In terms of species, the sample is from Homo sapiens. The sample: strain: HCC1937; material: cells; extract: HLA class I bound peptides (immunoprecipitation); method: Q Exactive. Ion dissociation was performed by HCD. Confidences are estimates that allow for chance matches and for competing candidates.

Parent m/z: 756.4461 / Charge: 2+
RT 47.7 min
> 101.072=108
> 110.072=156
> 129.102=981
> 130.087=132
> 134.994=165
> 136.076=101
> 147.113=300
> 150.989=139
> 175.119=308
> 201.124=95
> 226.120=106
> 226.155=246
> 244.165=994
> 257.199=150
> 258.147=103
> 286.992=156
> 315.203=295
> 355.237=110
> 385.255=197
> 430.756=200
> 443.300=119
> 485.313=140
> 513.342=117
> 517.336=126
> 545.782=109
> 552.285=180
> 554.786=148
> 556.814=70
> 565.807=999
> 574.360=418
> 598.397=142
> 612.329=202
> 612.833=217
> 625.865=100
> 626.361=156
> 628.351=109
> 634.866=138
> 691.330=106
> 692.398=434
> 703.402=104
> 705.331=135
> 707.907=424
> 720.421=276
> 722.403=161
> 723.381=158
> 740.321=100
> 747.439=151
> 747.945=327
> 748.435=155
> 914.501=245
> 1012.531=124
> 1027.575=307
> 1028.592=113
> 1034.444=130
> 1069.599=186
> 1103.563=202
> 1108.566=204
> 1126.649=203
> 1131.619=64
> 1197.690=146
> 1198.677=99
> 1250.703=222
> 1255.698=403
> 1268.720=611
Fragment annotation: 147.113 [y1 +K], 244.165 [y2 +P], 315.203 [y3 +A], 443.300 [y4 +K], 914.501 [y8], 1027.575 [y9 +I], 1126.649 [y10 +V], 1255.698 [y11 +E], 628.351 [y11++], 692.398 [y12++ +K], 257.199 [b2 +KK], 485.313 [b4 +EV], 598.397 [b5 +I], 1069.599 [b9], 1197.690 [b10 +K], 1268.720 [b11 +A], 634.866 [b11++], 129.102 [y1-H2O], 130.087 [y1-NH3], 226.155 [y2-H2O], 1250.703 [b11-H2O], 625.865 [b11-H2O++], 626.361 [b11-NH3++], 747.439 [p-H2O++], 747.945 [p-NH3++], 258.147 [int KE]
Rank 1: KKEVINEVEKAPK
P(correct): 99%
Close rivals: -
Modifications: none
Precursor error: +3.8 ppm
Matched intensity: 51%
Source protein: STE20-like serine/threonine-protein kinase (SLK, Q9H2G2)
Location: 926-938
Measured neutral mass: 1510.878 Da
Residues the ladder does not order: N6-E9